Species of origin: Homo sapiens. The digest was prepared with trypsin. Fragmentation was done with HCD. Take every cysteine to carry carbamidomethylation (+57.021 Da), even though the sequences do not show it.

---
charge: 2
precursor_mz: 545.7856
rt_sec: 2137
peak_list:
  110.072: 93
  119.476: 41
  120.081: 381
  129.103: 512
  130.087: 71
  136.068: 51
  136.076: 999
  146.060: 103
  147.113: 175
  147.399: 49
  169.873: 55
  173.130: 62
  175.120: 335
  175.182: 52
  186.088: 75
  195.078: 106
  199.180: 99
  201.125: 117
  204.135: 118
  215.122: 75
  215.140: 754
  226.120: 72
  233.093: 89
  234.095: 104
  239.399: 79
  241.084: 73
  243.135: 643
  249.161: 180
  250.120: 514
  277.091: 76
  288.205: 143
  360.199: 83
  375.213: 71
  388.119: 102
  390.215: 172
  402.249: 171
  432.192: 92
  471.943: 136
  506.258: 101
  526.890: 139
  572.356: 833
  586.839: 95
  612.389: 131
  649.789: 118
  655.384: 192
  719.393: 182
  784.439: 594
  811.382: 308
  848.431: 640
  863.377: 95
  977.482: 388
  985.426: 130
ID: LEEM[Oxidation]GLNLR
Est. probability: 99%
Lower-ranked matches: none in contention
PTMs: oxidation on M4
Molecular formula: C45H79N13O16S
Monoisotopic mass: 1089.5488 Da
Mass error: +7.1 ppm
Bond coverage: 7 of 8
From protein: Rab11 family-interacting protein 1 (RAB11FIP1, Q6WKZ4)
Taxon: Homo sapiens
Residues the ladder does not order: G5-L6
Annotated peaks: y5 572.36, a2 215.14, b2 243.14, y7 848.43, y7-CH4SO 784.44, y8 977.48, y1 175.12, y6 719.39, y3 402.25, y2 288.21, M[Oxidation]GLN internal 432.19, y6++ 360.20